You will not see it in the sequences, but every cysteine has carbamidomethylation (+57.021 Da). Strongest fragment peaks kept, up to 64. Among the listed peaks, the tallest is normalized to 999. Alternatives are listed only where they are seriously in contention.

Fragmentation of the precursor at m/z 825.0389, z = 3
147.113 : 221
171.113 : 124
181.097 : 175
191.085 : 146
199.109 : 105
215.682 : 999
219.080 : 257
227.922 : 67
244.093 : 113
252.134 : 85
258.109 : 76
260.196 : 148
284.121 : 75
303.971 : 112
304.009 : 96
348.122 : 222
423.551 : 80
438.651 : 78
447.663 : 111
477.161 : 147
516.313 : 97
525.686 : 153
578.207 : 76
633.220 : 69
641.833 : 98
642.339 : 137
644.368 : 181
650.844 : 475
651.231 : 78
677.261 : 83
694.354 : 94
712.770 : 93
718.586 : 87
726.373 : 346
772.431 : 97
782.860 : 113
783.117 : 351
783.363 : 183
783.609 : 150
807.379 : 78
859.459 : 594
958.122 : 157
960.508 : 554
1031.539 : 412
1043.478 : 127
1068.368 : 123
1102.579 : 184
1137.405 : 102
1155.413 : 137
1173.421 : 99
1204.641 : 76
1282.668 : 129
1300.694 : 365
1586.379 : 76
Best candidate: M[+15.9949]AEESSSSSSSSPTAATSQQQQLK (0.99)
Mods: oxidation on M1
Molecular formula: C96H161N29O45S
Precursor error: +1.1 ppm
Matched intensity: 58%
Backbone bonds with an ion: 15 of 23
Protein match: Cullin-4B (CUL4B, A0AAA9T9F6)
Protein's organism: Bos taurus
Matched peaks:
147.113 : 221 <y1>
171.113 : 124 <int PT-CO>
181.097 : 175 <int PT-H2O>
191.085 : 146 <a2>
199.109 : 105 <int PT>
215.682 : 999 <unknown>
219.080 : 257 <b2>
227.922 : 67 <unknown>
244.093 : 113 <unknown>
252.134 : 85 <unknown>
258.109 : 76 <unknown>
260.196 : 148 <y2>
284.121 : 75 <b3-CH4SO>
303.971 : 112 <unknown>
304.009 : 96 <unknown>
348.122 : 222 <b3>
423.551 : 80 <unknown>
438.651 : 78 <unknown>
447.663 : 111 <unknown>
477.161 : 147 <b4>
516.313 : 97 <y4>
525.686 : 153 <unknown>
578.207 : 76 <unknown>
633.220 : 69 <b6-H2O>
641.833 : 98 <y12-H2O^2>
642.339 : 137 <y12-NH3^2>
644.368 : 181 <y5>
650.844 : 475 <y12^2>
651.231 : 78 <b6>
677.261 : 83 <unknown>
694.354 : 94 <y13^2>
712.770 : 93 <unknown>
718.586 : 87 <unknown>
726.373 : 346 <unknown>
772.431 : 97 <y6>
782.860 : 113 <unknown>
783.117 : 351 <unknown>
783.363 : 183 <unknown>
783.609 : 150 <unknown>
807.379 : 78 <unknown>
859.459 : 594 <y7>
958.122 : 157 <unknown>
960.508 : 554 <y8>
1031.539 : 412 <y9>
1043.478 : 127 <unknown>
1068.368 : 123 <b11-H2O>
1102.579 : 184 <y10>
1137.405 : 102 <unknown>
1155.413 : 137 <b12-H2O>
1173.421 : 99 <b12>
1204.641 : 76 <unknown>
1282.668 : 129 <y12-H2O>
1300.694 : 365 <y12>
1586.379 : 76 <unknown>

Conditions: Sample source (organism): Bos taurus. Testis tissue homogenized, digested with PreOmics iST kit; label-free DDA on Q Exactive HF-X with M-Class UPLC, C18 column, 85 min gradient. The sample: material: testes parenchyma. Proteolysis: trypsin. Peptide fragmentation: HCD.